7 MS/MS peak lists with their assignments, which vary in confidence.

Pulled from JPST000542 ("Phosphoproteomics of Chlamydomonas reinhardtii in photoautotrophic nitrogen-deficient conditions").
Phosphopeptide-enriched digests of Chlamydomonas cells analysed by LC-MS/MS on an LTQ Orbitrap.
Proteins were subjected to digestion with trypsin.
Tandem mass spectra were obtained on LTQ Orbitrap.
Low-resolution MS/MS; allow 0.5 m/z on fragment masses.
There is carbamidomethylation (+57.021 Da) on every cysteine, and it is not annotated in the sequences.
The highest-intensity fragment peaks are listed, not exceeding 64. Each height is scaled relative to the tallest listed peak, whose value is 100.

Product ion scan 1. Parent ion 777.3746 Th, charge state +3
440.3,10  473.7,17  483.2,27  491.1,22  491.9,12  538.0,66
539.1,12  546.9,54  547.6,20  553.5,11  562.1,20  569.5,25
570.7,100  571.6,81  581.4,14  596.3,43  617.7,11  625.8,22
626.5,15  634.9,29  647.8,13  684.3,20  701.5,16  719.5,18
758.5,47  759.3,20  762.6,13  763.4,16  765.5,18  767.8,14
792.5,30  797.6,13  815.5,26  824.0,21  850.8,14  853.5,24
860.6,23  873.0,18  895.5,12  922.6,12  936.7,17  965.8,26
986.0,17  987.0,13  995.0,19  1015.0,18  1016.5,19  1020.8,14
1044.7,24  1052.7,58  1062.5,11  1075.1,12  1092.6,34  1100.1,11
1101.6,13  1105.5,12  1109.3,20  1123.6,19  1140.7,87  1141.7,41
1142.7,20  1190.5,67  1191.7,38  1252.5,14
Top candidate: ILGREPTS(ph)QQPNNNEQTPVK [0.60]; or ILGREPT(ph)SQQPNNNEQTPVK [0.40]
Too few site-determining ions to place the modification firmly.
Fragment assignments under the best match: y10++ (570.7), y10 (1140.7), b10 (1190.5), y18++ (1052.7), b10-H3PO4++ (546.9), b13++ (758.5), y10 M+1 (1141.7), b19++ (1092.6), y11++ (634.9), y7 or b14++ (815.5), b5 (569.5), y19++ (1109.3), y6 or b12++ (701.5), b9 (1062.5), b4 (440.3)

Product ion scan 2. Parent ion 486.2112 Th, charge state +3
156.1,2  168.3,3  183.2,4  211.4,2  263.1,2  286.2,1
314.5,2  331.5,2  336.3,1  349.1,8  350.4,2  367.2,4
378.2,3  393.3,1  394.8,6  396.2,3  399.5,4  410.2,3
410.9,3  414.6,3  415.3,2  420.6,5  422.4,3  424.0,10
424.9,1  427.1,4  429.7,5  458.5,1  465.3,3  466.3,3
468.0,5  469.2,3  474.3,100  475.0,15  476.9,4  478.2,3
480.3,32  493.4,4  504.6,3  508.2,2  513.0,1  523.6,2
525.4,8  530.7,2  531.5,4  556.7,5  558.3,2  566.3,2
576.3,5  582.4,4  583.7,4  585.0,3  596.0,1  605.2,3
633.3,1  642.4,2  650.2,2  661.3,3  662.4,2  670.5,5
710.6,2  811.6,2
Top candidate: QTS(ph)LPSTHPNGTH [0.55]; or QT(ph)SLPSTHPNGTH [0.40]
Too few site-determining ions to place the modification firmly.
Fragment assignments under the best match: y9++ (474.3), precursor-H2O+++ (480.3), y5 (525.4), b9-H3PO4++ (466.3)

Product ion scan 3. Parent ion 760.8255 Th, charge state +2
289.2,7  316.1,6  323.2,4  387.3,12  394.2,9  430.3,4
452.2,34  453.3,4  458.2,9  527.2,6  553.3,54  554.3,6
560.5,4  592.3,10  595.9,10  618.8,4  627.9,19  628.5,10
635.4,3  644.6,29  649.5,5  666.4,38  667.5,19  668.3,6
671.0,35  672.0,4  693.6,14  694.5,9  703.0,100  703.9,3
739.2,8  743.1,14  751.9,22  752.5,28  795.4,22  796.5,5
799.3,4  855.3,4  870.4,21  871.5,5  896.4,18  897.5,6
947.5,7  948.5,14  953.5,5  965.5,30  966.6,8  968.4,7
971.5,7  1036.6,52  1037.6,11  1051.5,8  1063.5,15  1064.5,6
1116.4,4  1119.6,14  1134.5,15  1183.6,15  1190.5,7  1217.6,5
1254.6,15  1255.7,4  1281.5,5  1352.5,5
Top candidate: APAM(ox)AS(ph)TELTYNR [0.98]
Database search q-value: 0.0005
Fragment assignments: y4 (553.3), y9-H3PO4 (1036.6), y5 (666.4), y3 (452.2), y8-H3PO4 (965.5), precursor-H2O++ (751.9), y6 (795.4), b9-H3PO4 (870.4), y5 M+1 (667.5), y11-H3PO4++ (627.9), y7 (896.4), y11-H3PO4 (1254.6), y8 (1063.5), y10-H3PO4 (1183.6), y9 (1134.5), b4 (387.3), y9-H3PO4 M+1 (1037.6), y10-H3PO4++ (592.3), b5 (458.2), b10-H2O (1051.5), y8-H3PO4 M+1 (966.6), b10-H3PO4 (971.5), b9 (968.4), y2 (289.2), b6-H3PO4 (527.2), y7 M+1 (897.5), y4 M+1 (554.3), y8 M+1 (1064.5), y11 (1352.5), y10 (1281.5), b9-H3PO4 M+1 (871.5), y6 M+1 (796.5), y11-H3PO4 M+1 (1255.7), y3 M+1 (453.3), b8 (855.3), y9-H2O (1116.4), a5 (430.3)

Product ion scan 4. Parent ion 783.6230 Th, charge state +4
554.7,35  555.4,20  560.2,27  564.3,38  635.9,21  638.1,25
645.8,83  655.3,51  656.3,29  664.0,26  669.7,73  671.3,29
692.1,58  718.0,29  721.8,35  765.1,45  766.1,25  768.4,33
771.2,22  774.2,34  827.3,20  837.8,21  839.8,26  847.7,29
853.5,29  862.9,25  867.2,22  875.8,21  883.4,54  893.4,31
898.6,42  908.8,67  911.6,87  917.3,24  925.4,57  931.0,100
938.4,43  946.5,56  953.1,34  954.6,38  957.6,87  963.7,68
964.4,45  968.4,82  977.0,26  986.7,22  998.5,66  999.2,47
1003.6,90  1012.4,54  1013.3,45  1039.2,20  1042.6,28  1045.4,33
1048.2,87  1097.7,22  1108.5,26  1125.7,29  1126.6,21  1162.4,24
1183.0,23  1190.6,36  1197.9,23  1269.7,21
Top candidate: LEVPGASVGGAVAAS(ph)PHQLLAQDDPDFFDK [0.99]
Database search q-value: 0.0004
Fragment assignments: y27+++ (931.0), b21++ (1003.6), y18++ (1048.2), b19++ (911.6), y8 (998.5), y7 (883.4), y17++ (1012.4), b11 (938.4), y26+++ (898.6), b21-H3PO4++ (954.6), y6 (768.4), y15++ (893.4), y5 (671.3), b13 (1108.5), y16++ (977.0), b24++ (1183.0), y19++ (1097.7), y25-H3PO4++ (1269.7)

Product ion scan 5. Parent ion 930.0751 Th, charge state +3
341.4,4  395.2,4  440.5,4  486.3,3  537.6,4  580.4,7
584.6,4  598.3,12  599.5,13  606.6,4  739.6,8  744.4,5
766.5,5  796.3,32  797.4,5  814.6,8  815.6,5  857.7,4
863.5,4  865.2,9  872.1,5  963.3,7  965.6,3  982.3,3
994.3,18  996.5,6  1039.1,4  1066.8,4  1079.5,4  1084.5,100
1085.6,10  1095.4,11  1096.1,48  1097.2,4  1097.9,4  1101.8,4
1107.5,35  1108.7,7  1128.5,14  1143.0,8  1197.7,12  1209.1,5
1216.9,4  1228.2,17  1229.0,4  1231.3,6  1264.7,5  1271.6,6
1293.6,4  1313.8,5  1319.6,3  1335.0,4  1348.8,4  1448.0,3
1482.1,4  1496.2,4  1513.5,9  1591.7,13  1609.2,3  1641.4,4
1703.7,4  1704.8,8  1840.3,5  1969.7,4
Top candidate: EQNLIPADDSDDDYIPDPEAAGIEW [0.90]
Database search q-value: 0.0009
Fragment assignments: y10 (1084.5), y20++ (1096.1), b20++ (1107.5), b14++ (796.3), b23++ (1228.2), b14 (1591.7), b5 (598.3), y11 (1197.7), y10 M+1 (1085.6), b15 (1704.8), b21++ (1143.0), b9 (996.5), b7 (766.5), b8-H2O (863.5), y4-H2O (486.3)

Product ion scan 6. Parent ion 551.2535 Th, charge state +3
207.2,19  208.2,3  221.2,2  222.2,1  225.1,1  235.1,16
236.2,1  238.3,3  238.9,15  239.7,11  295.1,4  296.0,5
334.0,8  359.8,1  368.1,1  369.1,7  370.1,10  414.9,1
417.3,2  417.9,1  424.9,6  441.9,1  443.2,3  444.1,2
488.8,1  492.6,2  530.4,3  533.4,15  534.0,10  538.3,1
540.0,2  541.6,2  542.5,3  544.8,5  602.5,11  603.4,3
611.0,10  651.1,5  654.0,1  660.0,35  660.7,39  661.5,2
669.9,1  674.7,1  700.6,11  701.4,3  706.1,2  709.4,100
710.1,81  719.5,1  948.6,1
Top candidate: SFVDSGILS(ph)GRYDR [0.85]
Fragment assignments: y12++ (709.4), y12-H3PO4++ (660.7), y11++ (660.0), a2 (207.2), b2 (235.1), y12-H2O++ (700.6), y10++ (602.5), y11-H3PO4++ (611.0), y7-H3PO4++ (424.9), y8++ (530.4)

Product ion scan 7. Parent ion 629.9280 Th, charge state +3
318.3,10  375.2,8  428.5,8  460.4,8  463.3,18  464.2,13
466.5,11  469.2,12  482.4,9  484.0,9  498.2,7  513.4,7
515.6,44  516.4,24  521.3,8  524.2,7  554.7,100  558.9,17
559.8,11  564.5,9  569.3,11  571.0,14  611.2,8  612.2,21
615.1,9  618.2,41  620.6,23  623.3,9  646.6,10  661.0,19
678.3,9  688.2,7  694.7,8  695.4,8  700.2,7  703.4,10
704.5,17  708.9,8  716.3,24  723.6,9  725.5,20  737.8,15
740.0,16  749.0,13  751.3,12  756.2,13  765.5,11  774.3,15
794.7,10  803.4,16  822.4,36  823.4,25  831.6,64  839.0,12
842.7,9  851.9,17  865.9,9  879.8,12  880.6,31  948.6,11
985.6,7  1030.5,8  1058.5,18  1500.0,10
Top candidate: GAGGS(ph)ASS(ph)LDSLAHCLPK [0.55]; or GAGGS(ph)AS(ph)SLDSLAHCLPK [0.15]; or GAGGSAS(ph)S(ph)LDSLAHCLPK [0.15]; or GAGGS(ph)ASSLDS(ph)LAHCLPK [0.10]
Too few site-determining ions to place the modification firmly.
Fragment assignments under the best match: y16-H3PO4+++ (554.7), y16-H3PO4++ (831.6), b13++ (618.2), b17-H3PO4++ (822.4), y16++ (880.6), y6 (725.5), y11++ (661.0), y8++ or b6-H2O (463.3), y15++ (851.9), y12++ (704.5), y13++ (740.0), b10++ (482.4), y17+++ (611.2)